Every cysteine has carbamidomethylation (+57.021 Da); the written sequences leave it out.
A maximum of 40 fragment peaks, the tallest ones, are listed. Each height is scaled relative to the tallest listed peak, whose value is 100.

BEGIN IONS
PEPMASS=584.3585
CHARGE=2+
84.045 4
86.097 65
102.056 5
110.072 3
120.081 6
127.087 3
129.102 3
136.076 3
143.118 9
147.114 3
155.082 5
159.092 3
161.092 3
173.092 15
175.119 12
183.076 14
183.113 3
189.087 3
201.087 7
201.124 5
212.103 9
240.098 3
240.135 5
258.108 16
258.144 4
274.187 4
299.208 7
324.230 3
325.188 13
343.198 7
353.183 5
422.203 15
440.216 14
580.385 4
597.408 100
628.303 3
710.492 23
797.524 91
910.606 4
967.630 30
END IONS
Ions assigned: 84.045 -> immonium E-H2O, 86.097 -> immonium L/I, 102.056 -> a1, 173.092 -> a2, 175.119 -> y1, 183.076 -> b2-H2O, 183.113 -> int LS-H2O, 201.087 -> b2, 201.124 -> int LS, 240.098 -> b3-H2O, 240.135 -> int GLS-H2O, 258.108 -> b3, 258.144 -> int GLS, 274.187 -> y2, 299.208 -> y5 2+, 324.230 -> int LPL, 353.183 -> b4-H2O, 440.216 -> b5-H2O, 580.385 -> y5-NH3, 597.408 -> y5, 710.492 -> y6, 797.524 -> y7, 910.606 -> y8, 967.630 -> y9
Ranking:
1) EAGLSLPLLVR (confident, 99%)
Mods: none | Error: +0.1 ppm | Intensity explained: 83% | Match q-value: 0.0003 | From protein: Biosynthetic arginine decarboxylase (speA, Q9HUX1) | Residues: 64-74 | Protein's organism: Pseudomonas aeruginosa | Neutral mass: 1166.702 Da

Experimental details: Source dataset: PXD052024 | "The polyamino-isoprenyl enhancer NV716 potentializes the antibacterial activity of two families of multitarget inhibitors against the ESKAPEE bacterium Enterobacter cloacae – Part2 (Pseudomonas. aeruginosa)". Material from Pseudomonas aeruginosa BWHPSA046 was analysed. The sample: strain: PAO1; material: total cell lysate; extract: streptavidin enrichment of desthiobiotin-clicked proteins. Proteolysis: trypsin. Mass spectrometer used: Q Exactive Plus. Processing: isotope clusters collapsed and converted to charge 1; other peaks left as measured.